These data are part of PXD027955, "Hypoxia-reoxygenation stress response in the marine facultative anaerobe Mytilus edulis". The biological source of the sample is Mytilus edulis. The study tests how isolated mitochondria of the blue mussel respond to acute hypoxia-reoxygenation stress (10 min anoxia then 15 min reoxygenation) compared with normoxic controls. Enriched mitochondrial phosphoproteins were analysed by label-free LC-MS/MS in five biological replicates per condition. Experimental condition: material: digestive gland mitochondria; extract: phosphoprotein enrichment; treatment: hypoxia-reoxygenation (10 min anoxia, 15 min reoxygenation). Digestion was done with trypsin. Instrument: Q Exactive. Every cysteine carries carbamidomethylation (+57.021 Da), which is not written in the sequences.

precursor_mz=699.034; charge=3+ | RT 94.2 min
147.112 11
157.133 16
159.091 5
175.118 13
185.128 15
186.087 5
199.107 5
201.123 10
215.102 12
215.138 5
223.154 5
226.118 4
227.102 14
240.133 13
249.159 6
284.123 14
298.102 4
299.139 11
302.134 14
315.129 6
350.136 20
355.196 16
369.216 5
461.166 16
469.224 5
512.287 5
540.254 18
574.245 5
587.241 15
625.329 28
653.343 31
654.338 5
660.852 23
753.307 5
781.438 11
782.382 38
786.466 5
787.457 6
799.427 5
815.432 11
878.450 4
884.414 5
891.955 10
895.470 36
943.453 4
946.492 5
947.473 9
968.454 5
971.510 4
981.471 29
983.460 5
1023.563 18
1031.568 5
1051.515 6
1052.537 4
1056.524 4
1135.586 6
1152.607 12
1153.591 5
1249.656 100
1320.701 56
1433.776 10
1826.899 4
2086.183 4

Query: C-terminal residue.
R, that is, arginine.

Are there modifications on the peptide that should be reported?
No modification to report.

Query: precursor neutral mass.
Neutral mass: 2094.080 Da; formula: (m/z − 1.00728) × 3.

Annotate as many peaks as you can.
175.12 -> y1 | 469.22 -> y3 | 540.25 -> y4 | 653.34 -> y5 | 782.38 -> y6 | 895.47 -> y7 | 1023.56 -> y8 | 512.29 -> y8++ | 1152.61 -> y9 | 1249.66 -> y10 | 625.33 -> y10++ | 1320.70 -> y11 | 660.85 -> y11++ | 1433.78 -> y12 | 891.96 -> y15++ | 185.13 -> b2 | 878.45 -> y7-NH3 | 1135.59 -> y9-NH3 | 947.47 -> y16-NH3++ | 157.13 -> a2 | 186.09 -> internal QG | 199.11 -> internal PE-CO | 227.10 -> internal PE | 315.13 -> internal QGE | 350.14 -> internal GEY | 355.20 -> internal PEK

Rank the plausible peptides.
LAQGEYIAPEKIEIAYMR
Confidence: 0.99